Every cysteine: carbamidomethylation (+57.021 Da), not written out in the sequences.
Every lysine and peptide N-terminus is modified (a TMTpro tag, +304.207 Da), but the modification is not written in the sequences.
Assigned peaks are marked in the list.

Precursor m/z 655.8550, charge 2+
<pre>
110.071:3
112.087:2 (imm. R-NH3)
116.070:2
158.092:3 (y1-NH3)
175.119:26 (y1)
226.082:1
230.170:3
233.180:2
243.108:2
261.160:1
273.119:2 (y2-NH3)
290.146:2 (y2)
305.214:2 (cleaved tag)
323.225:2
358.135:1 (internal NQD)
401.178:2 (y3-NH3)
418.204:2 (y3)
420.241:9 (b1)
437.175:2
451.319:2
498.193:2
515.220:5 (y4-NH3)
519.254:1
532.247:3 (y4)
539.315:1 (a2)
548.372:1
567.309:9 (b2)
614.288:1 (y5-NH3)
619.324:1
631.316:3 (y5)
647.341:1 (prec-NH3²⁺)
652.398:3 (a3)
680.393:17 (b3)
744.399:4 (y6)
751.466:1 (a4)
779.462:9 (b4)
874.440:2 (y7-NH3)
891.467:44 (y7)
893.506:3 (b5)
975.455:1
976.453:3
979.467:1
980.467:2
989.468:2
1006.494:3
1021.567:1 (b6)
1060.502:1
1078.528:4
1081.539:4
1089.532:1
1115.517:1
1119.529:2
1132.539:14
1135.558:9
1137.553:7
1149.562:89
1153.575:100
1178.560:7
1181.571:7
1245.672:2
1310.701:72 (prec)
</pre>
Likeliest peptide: DFLVNQDR (confident)
Formula: C51[13C]7H92N14[15N]2O18
Error: +0.3 ppm
Share of listed intensity explained: 44%
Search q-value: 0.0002
Observed mass: 1309.695 Da
Order not shown by the fragments: none

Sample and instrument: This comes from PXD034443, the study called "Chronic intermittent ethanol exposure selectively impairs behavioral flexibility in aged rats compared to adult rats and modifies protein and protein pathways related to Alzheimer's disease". Taxon: Rattus norvegicus. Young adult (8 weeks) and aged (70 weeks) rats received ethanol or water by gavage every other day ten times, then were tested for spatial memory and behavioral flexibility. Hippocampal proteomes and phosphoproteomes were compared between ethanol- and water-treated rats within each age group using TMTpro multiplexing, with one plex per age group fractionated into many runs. Digestion protease: trypsin. Data were collected on Q Exactive HF.